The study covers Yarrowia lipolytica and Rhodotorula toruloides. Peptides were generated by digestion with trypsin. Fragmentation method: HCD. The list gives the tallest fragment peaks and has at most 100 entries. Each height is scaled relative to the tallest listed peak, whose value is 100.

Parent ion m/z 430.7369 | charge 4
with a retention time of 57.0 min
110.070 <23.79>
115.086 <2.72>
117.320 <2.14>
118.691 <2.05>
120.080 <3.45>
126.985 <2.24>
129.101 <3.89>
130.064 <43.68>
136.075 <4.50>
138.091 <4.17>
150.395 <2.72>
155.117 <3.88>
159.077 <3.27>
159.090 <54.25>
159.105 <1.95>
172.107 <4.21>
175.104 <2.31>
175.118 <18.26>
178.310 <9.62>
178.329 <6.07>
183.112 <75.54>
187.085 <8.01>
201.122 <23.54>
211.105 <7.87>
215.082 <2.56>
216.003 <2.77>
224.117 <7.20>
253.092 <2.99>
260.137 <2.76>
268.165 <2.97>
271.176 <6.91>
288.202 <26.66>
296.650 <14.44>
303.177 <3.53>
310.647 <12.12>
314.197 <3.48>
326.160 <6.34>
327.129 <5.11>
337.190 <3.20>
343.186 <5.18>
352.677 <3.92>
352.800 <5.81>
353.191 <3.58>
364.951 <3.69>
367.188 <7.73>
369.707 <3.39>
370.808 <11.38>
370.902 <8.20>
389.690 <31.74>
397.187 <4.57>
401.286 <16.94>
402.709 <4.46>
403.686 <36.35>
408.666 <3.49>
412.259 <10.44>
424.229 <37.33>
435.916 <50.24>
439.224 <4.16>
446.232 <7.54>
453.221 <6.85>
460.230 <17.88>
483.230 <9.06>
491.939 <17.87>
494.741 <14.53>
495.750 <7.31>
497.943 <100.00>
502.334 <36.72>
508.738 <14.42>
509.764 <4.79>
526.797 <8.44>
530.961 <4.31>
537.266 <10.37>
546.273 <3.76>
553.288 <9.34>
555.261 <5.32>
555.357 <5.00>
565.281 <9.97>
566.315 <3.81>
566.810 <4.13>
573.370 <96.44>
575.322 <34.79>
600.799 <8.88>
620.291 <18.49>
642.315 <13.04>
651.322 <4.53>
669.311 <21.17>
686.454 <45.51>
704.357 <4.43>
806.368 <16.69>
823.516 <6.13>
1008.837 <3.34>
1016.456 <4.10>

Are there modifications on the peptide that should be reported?
No, nothing to report.

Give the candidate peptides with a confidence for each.
EVWRPNDHLATLIR [0.99]

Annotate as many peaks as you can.
110.07 is immonium H, 159.09 is immonium W, 175.12 is y1, 201.12 is a2, 211.11 is b2-H2O, 253.09 is internal DH, 271.18 is y2-NH3, 288.20 is y2, 327.13 is internal PND, 343.19 is internal WR, 397.19 is b3-H2O, 401.29 is y3, 412.26 is y7++, 435.92 is y11+++, 483.23 is internal RPND, 497.94 is y12+++, 502.33 is y4, 508.74 is b8-H2O++, 526.80 is y9++, 530.96 is y13+++, 553.29 is b4-H2O, 555.36 is y5-H2O, 565.28 is b9-H2O++, 566.32 is y10-H2O++, 566.81 is y10-NH3++, 573.37 is y5, 575.32 is y10++, 600.80 is b10-H2O++, 651.32 is b5-NH3, 686.45 is y6, 823.52 is y7

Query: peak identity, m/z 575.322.
m/z 575.322 represents y10++, namely the last 10 residues (PNDHLATLIR), charge 2+.

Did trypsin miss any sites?
Missed sites: 0.